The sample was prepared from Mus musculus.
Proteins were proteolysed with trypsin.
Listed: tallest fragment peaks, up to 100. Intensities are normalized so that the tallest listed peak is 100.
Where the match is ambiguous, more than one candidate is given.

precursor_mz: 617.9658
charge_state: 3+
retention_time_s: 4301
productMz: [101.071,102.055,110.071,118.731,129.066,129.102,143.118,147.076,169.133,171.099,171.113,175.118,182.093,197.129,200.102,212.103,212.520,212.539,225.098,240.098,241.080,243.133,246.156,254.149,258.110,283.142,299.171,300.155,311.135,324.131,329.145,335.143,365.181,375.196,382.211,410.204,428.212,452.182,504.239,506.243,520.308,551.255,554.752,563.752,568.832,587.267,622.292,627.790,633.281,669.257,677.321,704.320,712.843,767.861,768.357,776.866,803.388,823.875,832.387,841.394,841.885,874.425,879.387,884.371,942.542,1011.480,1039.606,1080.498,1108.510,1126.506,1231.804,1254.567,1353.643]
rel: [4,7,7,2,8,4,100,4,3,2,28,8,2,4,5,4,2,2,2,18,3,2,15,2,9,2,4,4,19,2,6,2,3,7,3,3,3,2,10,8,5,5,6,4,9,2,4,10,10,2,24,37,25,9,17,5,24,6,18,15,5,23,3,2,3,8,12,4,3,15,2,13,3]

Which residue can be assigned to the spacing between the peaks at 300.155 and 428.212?
A gap of 128.057 fits glutamine (Q), residue mass 128.059.

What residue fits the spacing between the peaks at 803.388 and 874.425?
Observed 71.037, residue mass 71.037, matched to alanine (A).

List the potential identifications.
#1 GIEQAVQS(fo)HAVAEEEAR (confidence 90%)

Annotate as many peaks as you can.
* 101.071 = Imm-Q
* 102.055 = Imm-E
* 110.071 = Imm-H
* 143.118 = a2
* 171.113 = b2
* 175.118 = y1
* 200.102 = int. QA
* 240.098 = int. EQ-H2O
* 243.133 = int. IE
* 246.156 = y2
* 258.110 = int. EQ
* 299.171 = int. QAV
* 300.155 = b3
* 311.135 = int. EQA-H2O
* 324.131 = int. S(fo)HA
* 329.145 = int. EQA
* 375.196 = y3
* 410.204 = b4-H2O
* 428.212 = b4
* 504.239 = y4
* 506.243 = y9^2
* 554.752 = y10-H2O^2
* 563.752 = y10^2
* 627.790 = y11^2
* 633.281 = y5
* 677.321 = y12^2
* 704.320 = y6
* 712.843 = y13^2
* 767.861 = y14-H2O^2
* 768.357 = y14-NH3^2
* 776.866 = y14^2
* 803.388 = y7
* 832.387 = y15-H2O^2
* 841.394 = b8
* 874.425 = y8
* 1011.480 = y9
* 1108.510 = y10-H2O
* 1126.506 = y10
* 1254.567 = y11
* 1353.643 = y12

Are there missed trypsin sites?
Missed sites: 0.

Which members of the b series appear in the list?
b2, b3, b4 and b8.